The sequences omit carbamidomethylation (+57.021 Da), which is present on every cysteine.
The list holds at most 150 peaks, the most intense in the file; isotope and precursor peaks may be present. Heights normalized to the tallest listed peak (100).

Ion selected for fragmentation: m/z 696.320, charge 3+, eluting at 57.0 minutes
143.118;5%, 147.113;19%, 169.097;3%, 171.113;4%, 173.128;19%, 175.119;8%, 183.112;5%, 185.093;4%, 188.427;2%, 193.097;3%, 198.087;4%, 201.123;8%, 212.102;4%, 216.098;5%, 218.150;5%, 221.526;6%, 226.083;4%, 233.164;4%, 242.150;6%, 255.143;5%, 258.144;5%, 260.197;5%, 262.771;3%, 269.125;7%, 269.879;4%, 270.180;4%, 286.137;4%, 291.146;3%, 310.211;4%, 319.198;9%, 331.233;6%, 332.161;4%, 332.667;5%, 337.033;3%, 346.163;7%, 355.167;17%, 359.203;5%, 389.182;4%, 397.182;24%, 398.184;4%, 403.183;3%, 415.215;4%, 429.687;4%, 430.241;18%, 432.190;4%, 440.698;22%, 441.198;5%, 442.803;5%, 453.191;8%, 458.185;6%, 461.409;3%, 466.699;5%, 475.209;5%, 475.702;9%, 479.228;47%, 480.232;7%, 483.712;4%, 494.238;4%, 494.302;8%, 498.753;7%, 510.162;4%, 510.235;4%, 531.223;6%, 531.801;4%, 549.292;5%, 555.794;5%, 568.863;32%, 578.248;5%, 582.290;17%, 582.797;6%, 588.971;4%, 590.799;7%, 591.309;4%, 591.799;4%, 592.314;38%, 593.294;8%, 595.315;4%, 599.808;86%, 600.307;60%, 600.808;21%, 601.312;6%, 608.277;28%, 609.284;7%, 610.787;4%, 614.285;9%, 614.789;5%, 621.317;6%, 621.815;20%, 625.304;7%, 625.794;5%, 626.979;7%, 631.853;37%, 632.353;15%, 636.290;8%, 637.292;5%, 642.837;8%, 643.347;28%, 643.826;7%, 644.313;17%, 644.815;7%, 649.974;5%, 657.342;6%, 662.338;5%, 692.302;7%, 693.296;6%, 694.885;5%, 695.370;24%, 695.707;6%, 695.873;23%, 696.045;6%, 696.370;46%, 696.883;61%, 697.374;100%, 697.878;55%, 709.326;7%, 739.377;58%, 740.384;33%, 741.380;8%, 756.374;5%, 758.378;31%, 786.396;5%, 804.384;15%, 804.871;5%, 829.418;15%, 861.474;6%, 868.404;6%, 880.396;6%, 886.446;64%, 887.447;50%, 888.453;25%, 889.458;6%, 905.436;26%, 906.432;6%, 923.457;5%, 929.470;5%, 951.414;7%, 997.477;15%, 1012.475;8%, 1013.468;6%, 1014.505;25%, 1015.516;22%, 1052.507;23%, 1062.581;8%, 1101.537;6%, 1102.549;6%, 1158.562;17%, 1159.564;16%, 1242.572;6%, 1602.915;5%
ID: (ac)-M(ox)ANAGPNTNGSQFFICTAK (good)
Formula: C88H135N25O30S2
Calculated mass: 2085.9248 Da
Bond coverage: 10 of 18
Marked peaks: y1 = 147.113, y2-17 = 201.123, y2 = 218.150, int. GPN = 269.125, y3 = 319.198, y4 = 479.228, y4+i = 480.232, y8-18^2 = 498.753, int. SQFF = 510.235, y5 = 592.314, y6 = 739.377, y6+i = 740.384, y7 = 886.446, y7+i = 887.447, y7+2i = 888.453, y7+3i = 889.458, y8-17 = 997.477, y8 = 1014.505, y8+i = 1015.516, y9 = 1101.537, y9+i = 1102.549, y10 = 1158.562, y10+i = 1159.564

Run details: Source species: Homo sapiens. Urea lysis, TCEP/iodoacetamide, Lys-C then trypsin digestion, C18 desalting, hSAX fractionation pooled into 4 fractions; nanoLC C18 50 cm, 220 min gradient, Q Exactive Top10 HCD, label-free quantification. Conditions of this sample: strain: NB4; material: cells; medium: RPMI-1640; method: label-free nanoLC-MS/MS, Q Exactive, Top10 HCD. Fragmented using HCD.